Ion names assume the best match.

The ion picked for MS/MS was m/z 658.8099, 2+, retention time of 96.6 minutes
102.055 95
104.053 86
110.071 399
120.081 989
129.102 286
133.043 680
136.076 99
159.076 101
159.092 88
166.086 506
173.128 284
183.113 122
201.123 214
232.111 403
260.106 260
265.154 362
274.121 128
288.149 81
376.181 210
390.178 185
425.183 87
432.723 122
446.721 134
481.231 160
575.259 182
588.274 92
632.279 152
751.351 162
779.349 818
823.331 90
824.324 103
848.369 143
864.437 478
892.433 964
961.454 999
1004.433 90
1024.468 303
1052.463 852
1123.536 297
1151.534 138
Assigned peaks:
* 120.08 = imm F
* 892.43 = b8
* 1052.46 = b9
* 779.35 = b7
* 133.04 = imm C(cam)
* 166.09 = y1
* 864.44 = a8
* 232.11 = internal C[Carbamidomethyl]V-CO
* 265.15 = y2
* 1024.47 = a9
* 1123.54 = a10
* 260.11 = internal C[Carbamidomethyl]V
* 390.18 = b7^2+
* 575.26 = b5
* 751.35 = a7
* 632.28 = b6
* 1151.53 = b10
* 446.72 = b8^2+
* 274.12 = internal LC[Carbamidomethyl]
* 159.08 = internal TG
* 102.06 = imm E
* 425.18 = y3
* 104.05 = imm M
* 288.15 = b2
Likeliest peptide: MRTGEGFLC[Carbamidomethyl]VF (prob. 0.99)
Calculated mass: 1315.6053 Da
Matched intensity: 71%
Cleavages seen: 7 of 10
Measured neutral mass: 1315.605 Da
Stretches of unproven order: M1-R2, T3-E5

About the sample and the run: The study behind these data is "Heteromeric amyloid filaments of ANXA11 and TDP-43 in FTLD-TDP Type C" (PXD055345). The biological material was derived from Homo sapiens. Sample conditions: material: prefrontal cortex, sarkosyl-insoluble filament extract; clinical group: FTLD-TDP type C; extract: sarkosyl-insoluble, chymotrypsin digest; fraction: 1. The protein sample was treated with chymotrypsin for digestion. The measurements used Q Exactive Plus as the mass spectrometer and HCD for fragmentation.